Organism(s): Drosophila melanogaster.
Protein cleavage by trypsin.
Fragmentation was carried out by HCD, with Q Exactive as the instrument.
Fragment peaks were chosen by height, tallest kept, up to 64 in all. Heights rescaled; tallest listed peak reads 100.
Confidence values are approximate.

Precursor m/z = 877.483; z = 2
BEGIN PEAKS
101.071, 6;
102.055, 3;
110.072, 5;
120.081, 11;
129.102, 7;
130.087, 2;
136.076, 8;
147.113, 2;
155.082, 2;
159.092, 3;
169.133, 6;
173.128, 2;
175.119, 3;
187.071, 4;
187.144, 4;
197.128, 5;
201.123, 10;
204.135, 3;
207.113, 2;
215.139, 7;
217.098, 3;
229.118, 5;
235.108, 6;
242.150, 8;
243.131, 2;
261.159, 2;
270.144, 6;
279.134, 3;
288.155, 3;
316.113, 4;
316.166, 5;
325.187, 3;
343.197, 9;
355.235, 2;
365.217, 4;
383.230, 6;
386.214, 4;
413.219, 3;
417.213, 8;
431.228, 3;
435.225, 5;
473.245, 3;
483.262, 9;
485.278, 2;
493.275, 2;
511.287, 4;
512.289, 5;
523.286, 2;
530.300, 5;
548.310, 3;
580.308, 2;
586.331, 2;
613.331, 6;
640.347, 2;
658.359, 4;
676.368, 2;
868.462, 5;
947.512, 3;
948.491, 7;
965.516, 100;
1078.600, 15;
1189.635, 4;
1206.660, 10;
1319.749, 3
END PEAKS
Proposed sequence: FSVTLQIPPANLSPNR
Probability correct: 0.99
Theoretical neutral mass: 1752.9523 Da; Matched intensity: 75%
Annotated peaks:
BEGIN PEAKS
101.071, 6 (Imm-Q);
102.055, 3 (?);
110.072, 5 (?);
120.081, 11 (Imm-F);
129.102, 7 (?);
130.087, 2 (?);
136.076, 8 (?);
147.113, 2 (?);
155.082, 2 (?);
159.092, 3 (?);
169.133, 6 (?);
173.128, 2 (VT-28 internal);
175.119, 3 (y1);
187.071, 4 (?);
187.144, 4 (TL-28 internal);
197.128, 5 (TL-18 internal);
201.123, 10 (VT internal);
204.135, 3 (?);
207.113, 2 (a2);
215.139, 7 (TL internal);
217.098, 3 (b2-18);
229.118, 5 (?);
235.108, 6 (b2);
242.150, 8 (LQ internal);
243.131, 2 (?);
261.159, 2 (?);
270.144, 6 (SVT-18 internal);
279.134, 3 (?);
288.155, 3 (SVT internal);
316.113, 4 (?);
316.166, 5 (b3-18);
325.187, 3 (TLQ-18 internal);
343.197, 9 (TLQ internal);
355.235, 2 (LQI internal);
365.217, 4 (?);
383.230, 6 (?);
386.214, 4 (y3);
413.219, 3 (?);
417.213, 8 (b4-18);
431.228, 3 (?);
435.225, 5 (b4);
473.245, 3 (y4);
483.262, 9 (y9(2+));
485.278, 2 (?);
493.275, 2 (PPANL internal);
511.287, 4 (?);
512.289, 5 (?);
523.286, 2 (?);
530.300, 5 (b5-18);
548.310, 3 (b5);
580.308, 2 (PPANLS internal);
586.331, 2 (y5);
613.331, 6 (?);
640.347, 2 (?);
658.359, 4 (b6-18);
676.368, 2 (b6);
868.462, 5 (y8);
947.512, 3 (y9-18);
948.491, 7 (y9-17);
965.516, 100 (y9);
1078.600, 15 (y10);
1189.635, 4 (y11-17);
1206.660, 10 (y11);
1319.749, 3 (y12)
END PEAKS